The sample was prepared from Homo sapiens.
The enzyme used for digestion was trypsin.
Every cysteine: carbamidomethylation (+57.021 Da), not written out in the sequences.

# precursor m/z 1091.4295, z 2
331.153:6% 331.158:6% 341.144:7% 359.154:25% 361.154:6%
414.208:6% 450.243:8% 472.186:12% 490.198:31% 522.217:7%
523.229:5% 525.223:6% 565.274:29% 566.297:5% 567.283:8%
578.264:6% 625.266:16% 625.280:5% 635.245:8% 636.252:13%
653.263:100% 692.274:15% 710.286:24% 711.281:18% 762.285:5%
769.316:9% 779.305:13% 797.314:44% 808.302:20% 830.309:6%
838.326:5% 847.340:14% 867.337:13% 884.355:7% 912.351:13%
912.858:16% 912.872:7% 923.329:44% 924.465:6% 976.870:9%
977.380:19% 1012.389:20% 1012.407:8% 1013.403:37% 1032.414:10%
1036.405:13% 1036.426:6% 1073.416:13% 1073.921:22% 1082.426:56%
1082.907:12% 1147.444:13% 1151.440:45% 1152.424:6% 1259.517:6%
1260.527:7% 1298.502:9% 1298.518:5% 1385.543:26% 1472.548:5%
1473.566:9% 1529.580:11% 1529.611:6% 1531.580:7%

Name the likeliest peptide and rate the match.
SAAEMYGSSFDLDY(+79.97)DFQR
Chance of being right: 0.99

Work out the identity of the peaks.
331.158 is a4 | 341.144 is b4-H2O | 359.154 is b4 | 450.243 is y3 | 472.186 is b5-H2O | 490.198 is b5 | 565.274 is y4 | 625.266 is a6 | 635.245 is b6-H2O | 653.263 is b6 | 692.274 is b7-H2O | 710.286 is b7 | 769.316 is a8 | 779.305 is b8-H2O | 797.314 is b8 | 808.302 is y5 | 838.326 is y13-NH3(2+) | 884.355 is b9 | 912.351 is y14(2+) | 912.858 is y14(2+) iso1 | 923.329 is y6 | 976.870 is y15(2+) | 977.380 is y15(2+) iso1 | 1012.389 is y16(2+) | 1013.403 is b10-H2O | 1036.405 is y7 | 1082.426 is prec-H2O(2+) | 1082.907 is prec-NH3(2+) | 1151.440 is y8 | 1259.517 is b12 | 1260.527 is b12 iso1 | 1298.502 is y9 | 1385.543 is y10 | 1472.548 is y11 | 1529.580 is y12

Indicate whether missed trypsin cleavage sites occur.
Zero.

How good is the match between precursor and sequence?
+2.1 ppm, based on a calculated m/z of 1091.4272.

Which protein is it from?
Isoform C1 of Heterogeneous nuclear ribonucleoproteins C1/C2 (HNRNPC, P07910-2), residues 100 to 117.